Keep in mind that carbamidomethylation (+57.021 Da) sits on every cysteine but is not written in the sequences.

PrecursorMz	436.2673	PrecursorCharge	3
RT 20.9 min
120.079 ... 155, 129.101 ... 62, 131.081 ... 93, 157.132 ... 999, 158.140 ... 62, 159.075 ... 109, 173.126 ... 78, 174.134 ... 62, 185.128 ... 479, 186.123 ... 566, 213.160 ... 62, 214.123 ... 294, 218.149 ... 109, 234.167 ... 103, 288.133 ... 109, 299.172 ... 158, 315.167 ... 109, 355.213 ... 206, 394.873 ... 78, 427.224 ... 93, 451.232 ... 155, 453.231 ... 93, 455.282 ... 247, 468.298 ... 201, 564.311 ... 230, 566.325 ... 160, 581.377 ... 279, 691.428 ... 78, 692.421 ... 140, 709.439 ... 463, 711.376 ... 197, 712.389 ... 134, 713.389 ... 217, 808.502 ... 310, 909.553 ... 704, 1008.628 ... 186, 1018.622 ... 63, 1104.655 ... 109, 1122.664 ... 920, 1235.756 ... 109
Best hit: ALNVTVQLLHAK
Posterior probability: 99%
Alternatives: none found
PTMs: none; Formula: C59H103N17O16; Calculated mass: 1305.7769 Da; Backbone bonds with an ion: 10 of 11; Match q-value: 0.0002; Precursor neutral mass: 1305.780 Da
Matched peaks:
| m/z | ion |
|---|---|
| 218.15 | y2 |
| 355.21 | y3 |
| 468.30 | y4 |
| 581.38 | y5 |
| 709.44 | y6 |
| 808.50 | y7 |
| 909.55 | y8 |
| 455.28 | y8++ |
| 1008.63 | y9 |
| 1122.66 | y10 |
| 1235.76 | y11 |
| 185.13 | b2 |
| 299.17 | b3 |
| 129.10 | y1-H2O |
| 692.42 | y6-NH3 |
| 1104.66 | y10-H2O |
| 157.13 | a2 |
| 315.17 | internal NVT |

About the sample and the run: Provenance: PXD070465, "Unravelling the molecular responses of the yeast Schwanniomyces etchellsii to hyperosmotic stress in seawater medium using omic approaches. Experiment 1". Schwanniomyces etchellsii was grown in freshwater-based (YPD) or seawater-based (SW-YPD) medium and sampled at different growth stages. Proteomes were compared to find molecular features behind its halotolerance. Experimental condition: organism: Schwanniomyces etchellsii; strain: CECT 11406; material: yeast cells. The proteins had been digested by trypsin. Source instrument: TripleTOF 6600+.